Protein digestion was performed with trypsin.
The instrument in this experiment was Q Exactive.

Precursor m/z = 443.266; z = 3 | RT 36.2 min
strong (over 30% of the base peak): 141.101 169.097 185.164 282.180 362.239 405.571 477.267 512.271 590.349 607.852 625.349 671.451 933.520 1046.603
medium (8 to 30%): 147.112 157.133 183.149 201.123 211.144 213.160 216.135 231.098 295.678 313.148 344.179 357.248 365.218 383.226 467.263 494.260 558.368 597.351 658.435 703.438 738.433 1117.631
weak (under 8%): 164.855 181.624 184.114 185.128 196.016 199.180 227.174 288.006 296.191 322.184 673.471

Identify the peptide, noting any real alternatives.
IPAITEILDSKK [99%]

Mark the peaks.
141.101 = int. PA-CO, 147.112 = y1, 157.133 = int. AI-CO, 169.097 = int. PA, 181.624 = y3++, 183.149 = a2, 185.128 = int. AI, 199.180 = int. IL-CO, 211.144 = b2, 216.135 = int. SK, 227.174 = int. IL, 231.098 = int. TE, 282.180 = b3, 295.678 = y5++, 344.179 = int. ITE, 362.239 = y3, 383.226 = int. PAIT, 405.571 = y11+++, 467.263 = y8++, 477.267 = y4, 512.271 = int. PAITE, 590.349 = y5, 607.852 = y11++, 625.349 = b6, 703.438 = y6, 738.433 = b7, 933.520 = y8, 1046.603 = y9, 1117.631 = y10